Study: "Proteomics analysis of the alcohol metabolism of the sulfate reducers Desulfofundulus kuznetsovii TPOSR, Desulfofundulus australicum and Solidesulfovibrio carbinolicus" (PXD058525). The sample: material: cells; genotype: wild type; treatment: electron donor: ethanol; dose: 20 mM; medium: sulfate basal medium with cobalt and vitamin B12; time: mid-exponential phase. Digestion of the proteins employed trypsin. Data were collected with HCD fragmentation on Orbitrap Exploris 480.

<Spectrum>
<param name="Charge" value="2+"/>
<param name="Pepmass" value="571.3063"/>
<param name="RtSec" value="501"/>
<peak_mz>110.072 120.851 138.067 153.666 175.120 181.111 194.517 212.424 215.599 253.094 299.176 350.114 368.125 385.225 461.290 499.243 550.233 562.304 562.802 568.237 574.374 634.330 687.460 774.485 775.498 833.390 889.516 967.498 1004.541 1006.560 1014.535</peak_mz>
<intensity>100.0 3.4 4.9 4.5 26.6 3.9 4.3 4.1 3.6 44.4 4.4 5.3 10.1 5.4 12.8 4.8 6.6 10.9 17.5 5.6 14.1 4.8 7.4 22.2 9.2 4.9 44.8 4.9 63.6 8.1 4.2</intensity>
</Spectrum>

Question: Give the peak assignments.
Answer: 110.072: imm. H; 175.120: y1; 253.094: b2; 350.114: b3-H2O; 368.125: b3; 461.290: y4; 550.233: b5-H2O; 562.304: precursor-H2O^2; 562.802: precursor-NH3^2; 568.237: b5; 574.374: y5; 687.460: y6; 774.485: y7; 889.516: y8; 967.498: b9; 1004.541: y9

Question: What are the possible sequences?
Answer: HDDSLLSAKR
Conf.: 99%

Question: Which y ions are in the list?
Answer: y1, y4, y5, y6, y7, y8 and y9.